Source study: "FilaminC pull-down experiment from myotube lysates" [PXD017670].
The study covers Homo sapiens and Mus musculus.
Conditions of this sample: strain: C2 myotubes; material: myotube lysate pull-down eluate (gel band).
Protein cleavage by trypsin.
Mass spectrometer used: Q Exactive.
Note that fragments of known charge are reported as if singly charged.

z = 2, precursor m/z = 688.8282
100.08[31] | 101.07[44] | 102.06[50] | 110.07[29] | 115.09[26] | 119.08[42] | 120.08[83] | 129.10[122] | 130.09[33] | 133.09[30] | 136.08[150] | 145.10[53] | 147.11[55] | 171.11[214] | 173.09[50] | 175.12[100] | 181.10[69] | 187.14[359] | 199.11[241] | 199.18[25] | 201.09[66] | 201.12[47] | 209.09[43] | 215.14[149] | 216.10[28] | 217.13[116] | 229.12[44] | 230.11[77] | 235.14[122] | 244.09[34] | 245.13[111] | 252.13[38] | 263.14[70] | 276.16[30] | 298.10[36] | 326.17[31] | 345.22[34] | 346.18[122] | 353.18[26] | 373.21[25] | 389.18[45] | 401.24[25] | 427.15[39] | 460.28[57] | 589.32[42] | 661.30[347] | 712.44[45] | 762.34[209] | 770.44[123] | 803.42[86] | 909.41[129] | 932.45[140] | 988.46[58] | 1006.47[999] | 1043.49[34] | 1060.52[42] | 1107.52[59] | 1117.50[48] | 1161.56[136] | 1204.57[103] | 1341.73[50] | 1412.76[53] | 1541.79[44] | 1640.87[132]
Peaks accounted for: 1006.47 = y8, 661.30 = y5, 762.34 = y6, 909.41 = y7, 346.18 = TPF internal, 1204.57 = y10, 175.12 = y1, 120.08 = Imm-F, 1107.52 = y9, 988.46 = y8-H2O, 145.10 = a2, 102.06 = Imm-E, 173.09 = b2, 252.13 = b3-H2O, 353.18 = b4-H2O
Top candidate: ATPTPFTPEMER
How sure: 0.99
Calculated monoisotopic mass: 1375.6442 Da; Precursor mass error: -1.7 ppm; Intensity explained: 40%; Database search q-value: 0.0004